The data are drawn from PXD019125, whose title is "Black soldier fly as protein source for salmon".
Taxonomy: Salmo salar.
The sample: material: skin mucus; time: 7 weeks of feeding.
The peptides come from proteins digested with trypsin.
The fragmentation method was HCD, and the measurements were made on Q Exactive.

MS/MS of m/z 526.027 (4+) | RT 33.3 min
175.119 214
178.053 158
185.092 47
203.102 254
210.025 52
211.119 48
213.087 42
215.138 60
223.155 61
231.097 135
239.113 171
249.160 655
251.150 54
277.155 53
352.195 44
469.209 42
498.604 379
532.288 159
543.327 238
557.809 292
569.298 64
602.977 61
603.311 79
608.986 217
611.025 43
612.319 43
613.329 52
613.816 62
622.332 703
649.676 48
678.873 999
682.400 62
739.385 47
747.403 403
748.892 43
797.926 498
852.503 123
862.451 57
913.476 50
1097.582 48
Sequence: YLTETHLENMGIRPLGTR [0.99]
Modified residues: none | Formula: C91H149N27O28S | Share of listed intensity explained: 89% | Backbone bonds with an ion: 10 of 17 | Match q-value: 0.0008 | Neutral mass: 2100.079 Da | Order not fixed by the main ion series: Y1-L2, N9-R13, P14-G16
Marked peaks:
  175.119 y1
  543.327 y5
  557.809 y10 2+
  622.332 y11 2+
  678.873 y12 2+
  747.403 y13 2+
  498.604 y13 3+
  797.926 y14 2+
  532.288 y14 3+
  862.451 y15 2+
  608.986 y16 3+
  277.155 b2
  913.476 b16 2+
  682.400 y6-NH3
  852.503 y8-NH3
  1097.582 y10-NH3
  613.329 y11-H2O 2+
  613.816 y11-NH3 2+
  249.160 a2
  203.102 TE-CO internal
  211.119 TH-CO internal
  213.087 TE-H2O internal
  215.138 LT internal
  223.155 HL-CO internal
  231.097 TE internal
  239.113 TH internal
  251.150 HL internal
  352.195 THL internal